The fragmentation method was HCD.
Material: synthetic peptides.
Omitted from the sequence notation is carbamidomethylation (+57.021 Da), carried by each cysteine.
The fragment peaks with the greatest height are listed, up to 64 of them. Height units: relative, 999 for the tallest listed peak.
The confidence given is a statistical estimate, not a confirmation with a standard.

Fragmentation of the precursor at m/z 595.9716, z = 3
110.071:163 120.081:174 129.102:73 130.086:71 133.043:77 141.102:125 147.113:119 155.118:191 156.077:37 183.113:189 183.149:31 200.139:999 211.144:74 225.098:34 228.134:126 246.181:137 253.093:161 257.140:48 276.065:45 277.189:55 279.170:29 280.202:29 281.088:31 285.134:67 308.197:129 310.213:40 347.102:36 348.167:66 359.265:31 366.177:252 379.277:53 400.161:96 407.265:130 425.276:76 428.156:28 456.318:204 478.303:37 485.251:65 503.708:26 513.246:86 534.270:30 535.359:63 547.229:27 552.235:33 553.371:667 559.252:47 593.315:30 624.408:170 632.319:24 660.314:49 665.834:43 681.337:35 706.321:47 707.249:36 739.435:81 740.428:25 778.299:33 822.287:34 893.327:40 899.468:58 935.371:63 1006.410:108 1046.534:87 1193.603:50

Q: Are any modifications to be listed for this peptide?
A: Modifications to report: none.

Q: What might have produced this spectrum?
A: NIIDHFFCDAPPLVK (very strong)

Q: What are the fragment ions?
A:
- Imm-H, 110.071
- Imm-F, 120.081
- y1-H2O, 129.102
- y1-NH3, 130.086
- Imm-C(cam), 133.043
- y1, 147.113
- PL-CO internal, 183.149
- a2, 200.139
- PL internal, 211.144
- DH-CO internal, 225.098
- b2, 228.134
- y2, 246.181
- DH internal, 253.093
- HF-CO internal, 257.140
- CD internal, 276.065
- y5++, 277.189
- HF internal, 285.134
- PPL internal, 308.197
- PLV internal, 310.213
- CDA internal, 347.102
- y3, 359.265
- IDH internal, 366.177
- DHF internal, 400.161
- PPLV internal, 407.265
- y4, 456.318
- IDHF internal, 513.246
- DHFF internal, 547.229
- y5, 553.371
- y6, 624.408
- y11++, 665.834
- y7, 739.435
- y8, 899.468
- y9, 1046.534
- y10, 1193.603

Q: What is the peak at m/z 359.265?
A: m/z 359.265, ion y3, the last 3 residues (LVK), charge 1+.

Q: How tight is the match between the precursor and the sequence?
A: That is an error of +0.6 ppm, since the calculated m/z is 595.9713.

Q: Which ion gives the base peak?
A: The ion observed at m/z 200.139 is a2. It represents the first 2 residues (NI), charge 1+, minus CO.